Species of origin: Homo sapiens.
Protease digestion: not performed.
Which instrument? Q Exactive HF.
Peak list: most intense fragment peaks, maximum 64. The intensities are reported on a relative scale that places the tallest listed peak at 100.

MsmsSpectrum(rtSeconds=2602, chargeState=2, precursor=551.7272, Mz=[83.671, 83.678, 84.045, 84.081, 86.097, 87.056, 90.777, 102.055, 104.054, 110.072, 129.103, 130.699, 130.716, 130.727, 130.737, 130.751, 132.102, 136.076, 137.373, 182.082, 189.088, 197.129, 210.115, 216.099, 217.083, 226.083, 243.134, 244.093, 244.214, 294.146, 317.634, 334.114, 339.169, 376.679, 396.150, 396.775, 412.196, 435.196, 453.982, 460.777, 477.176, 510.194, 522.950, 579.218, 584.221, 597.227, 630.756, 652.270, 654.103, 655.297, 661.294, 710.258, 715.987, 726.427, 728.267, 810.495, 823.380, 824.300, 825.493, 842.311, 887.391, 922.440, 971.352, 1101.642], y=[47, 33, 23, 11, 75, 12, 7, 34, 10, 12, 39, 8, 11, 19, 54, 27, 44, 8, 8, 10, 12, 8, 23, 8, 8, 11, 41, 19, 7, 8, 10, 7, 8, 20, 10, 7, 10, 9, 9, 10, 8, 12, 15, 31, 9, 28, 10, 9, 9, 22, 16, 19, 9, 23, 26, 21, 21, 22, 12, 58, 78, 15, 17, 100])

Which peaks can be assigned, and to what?
132.102 y1
396.150 b3
510.194 b4
597.227 b5
728.267 b6
842.311 b7
971.352 b8
243.134 y2-H2O
579.218 b5-H2O
710.258 b6-H2O
824.300 b7-H2O
477.176 b8-H2O++
102.055 a1
84.045 E-H2O immonium
86.097 L/I immonium
87.056 N immonium
104.054 M immonium
110.072 H immonium

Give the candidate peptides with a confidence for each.
EEHNSMNEL
Chance of being right: 99%

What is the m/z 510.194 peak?
The ion at m/z 510.194 is b4, corresponding to the first 4 residues (EEHN), charge 1+.